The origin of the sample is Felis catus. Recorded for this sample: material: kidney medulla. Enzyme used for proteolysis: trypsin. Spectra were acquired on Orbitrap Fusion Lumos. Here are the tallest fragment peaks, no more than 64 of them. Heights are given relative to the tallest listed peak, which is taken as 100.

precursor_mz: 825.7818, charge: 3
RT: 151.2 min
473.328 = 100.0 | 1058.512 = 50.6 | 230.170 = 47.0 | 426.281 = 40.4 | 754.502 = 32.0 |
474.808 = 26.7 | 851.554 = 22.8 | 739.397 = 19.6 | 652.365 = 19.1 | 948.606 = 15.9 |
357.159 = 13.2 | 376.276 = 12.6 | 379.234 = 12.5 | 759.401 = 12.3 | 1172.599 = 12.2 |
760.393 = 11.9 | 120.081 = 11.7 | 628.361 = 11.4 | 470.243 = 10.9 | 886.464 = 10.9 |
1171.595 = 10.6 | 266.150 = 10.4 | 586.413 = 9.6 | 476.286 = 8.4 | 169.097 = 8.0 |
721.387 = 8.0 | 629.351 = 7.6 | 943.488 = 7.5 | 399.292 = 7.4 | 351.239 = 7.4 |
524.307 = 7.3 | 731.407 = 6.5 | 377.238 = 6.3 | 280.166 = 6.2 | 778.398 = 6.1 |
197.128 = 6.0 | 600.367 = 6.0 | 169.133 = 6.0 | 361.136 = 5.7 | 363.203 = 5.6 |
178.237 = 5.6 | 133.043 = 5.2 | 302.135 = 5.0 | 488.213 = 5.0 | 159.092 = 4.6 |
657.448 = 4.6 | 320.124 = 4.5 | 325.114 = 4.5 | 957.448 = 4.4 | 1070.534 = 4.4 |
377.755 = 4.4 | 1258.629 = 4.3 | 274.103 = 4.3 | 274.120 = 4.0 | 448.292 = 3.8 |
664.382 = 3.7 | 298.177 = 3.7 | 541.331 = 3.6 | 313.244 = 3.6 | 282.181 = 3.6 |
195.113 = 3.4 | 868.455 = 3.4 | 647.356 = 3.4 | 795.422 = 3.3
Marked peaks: y1 +K[+229.1629] (376.28), y2 +P (473.33), y3 +I (586.41), y4 +A (657.45), y5 +P (754.50), y5^2 (377.76), y6 +P (851.55), y6^2 (426.28), y7 +P (948.61), y7^2 (474.81), b2 +WS (274.12), b4 +VD (488.21), b8 (957.45), b9 +L (1070.53), internal-PPA (266.15), internal-PVT-H2O (280.17), internal-PAI (282.18), internal-PVT (298.18), internal-SVD (302.14), internal-PVC[+57.0215] (357.16), internal-PPPA (363.20), internal-PPAI (379.23), internal-LPVC[+57.0215] (470.24), internal-PPPAI (476.29), immonium C(cam) (133.04), immonium W (159.09), whole tag (230.17)
Suggested sequence: WSVDLPVC[+57.0215]LPVTC[+57.0215]PPPAIPK[+229.1629]
How sure: 0.99
PTMs: carbamidomethylation on C8, carbamidomethylation on C13 and a TMT 6/10/11-plex tag on K20 | Chemical formula: C112[13C]4H184N25[15N]O29S2 | Theoretical neutral mass: 2474.3269 Da | Precursor mass error: -1.3 ppm | Share of listed intensity explained: 57% | Backbone bonds with an ion: 11 of 19 | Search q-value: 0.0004 | Taxon: Felis catus | Neutral mass: 2474.324 Da